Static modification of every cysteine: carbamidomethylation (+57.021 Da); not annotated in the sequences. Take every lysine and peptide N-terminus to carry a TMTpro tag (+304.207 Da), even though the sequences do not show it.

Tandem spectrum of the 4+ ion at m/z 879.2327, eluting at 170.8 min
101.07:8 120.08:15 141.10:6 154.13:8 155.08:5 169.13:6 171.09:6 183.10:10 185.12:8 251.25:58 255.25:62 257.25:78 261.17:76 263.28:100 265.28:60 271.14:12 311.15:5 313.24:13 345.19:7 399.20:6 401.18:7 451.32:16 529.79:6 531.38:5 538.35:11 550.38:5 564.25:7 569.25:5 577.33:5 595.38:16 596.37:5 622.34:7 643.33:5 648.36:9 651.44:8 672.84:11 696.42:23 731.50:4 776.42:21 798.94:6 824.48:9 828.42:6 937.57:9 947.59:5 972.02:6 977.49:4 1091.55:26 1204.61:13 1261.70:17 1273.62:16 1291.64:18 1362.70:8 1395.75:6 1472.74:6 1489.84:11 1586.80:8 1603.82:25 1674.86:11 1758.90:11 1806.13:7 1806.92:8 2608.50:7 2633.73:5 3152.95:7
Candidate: GSQAQAEDLSAQLALIISSQNFLQTGSK
Confidence in the match: confident
Other possibilities: nothing close
Modifications: only the fixed ones
Formula: C140[13C]14H255N37[15N]4O51
Backbone bonds with an ion: 14 of 27
Order not fixed by the main ion series: G1-Q3, A6-L9, Q12-L13, L15-F22
Peaks accounted for:
101.07 8 none
120.08 15 immonium F
141.10 6 none
154.13 8 none
155.08 5 none
169.13 6 none
171.09 6 none
183.10 10 none
185.12 8 none
251.25 58 none
255.25 62 none
257.25 78 none
261.17 76 y2-NH3++
263.28 100 none
265.28 60 none
271.14 12 none
311.15 5 none
313.24 13 none
345.19 7 none
399.20 6 int(QAQA)
401.18 7 none
451.32 16 y1
529.79 6 none
531.38 5 none
538.35 11 y2
550.38 5 none
564.25 7 none
569.25 5 none
577.33 5 b3
595.38 16 y3
596.37 5 none
622.34 7 none
643.33 5 none
648.36 9 b4
651.44 8 none
672.84 11 none
696.42 23 y4
731.50 4 none
776.42 21 b5
798.94 6 y12-NH3++
824.48 9 y5
828.42 6 none
937.57 9 y6
947.59 5 none
972.02 6 none
977.49 4 none
1091.55 26 none
1204.61 13 b9
1261.70 17 none
1273.62 16 b10-H2O
1291.64 18 b10
1362.70 8 b11
1395.75 6 y10-H2O
1472.74 6 b12-H2O
1489.84 11 none
1586.80 8 b13-NH3
1603.82 25 b13
1674.86 11 b14
1758.90 11 none
1806.13 7 none
1806.92 8 none
2608.50 7 none
2633.73 5 none
3152.95 7 none

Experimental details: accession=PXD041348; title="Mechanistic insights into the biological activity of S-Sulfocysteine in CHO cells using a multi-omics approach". This one is from Cricetulus griseus. Recorded for this sample: run type: fraction series; strain: CHO-K1 GS; material: cells; extract: tryptic peptides, high pH reversed-phase fraction; fraction: fraction 2. Proteolytic enzyme: trypsin. Acquisition was done on timsTOF Pro.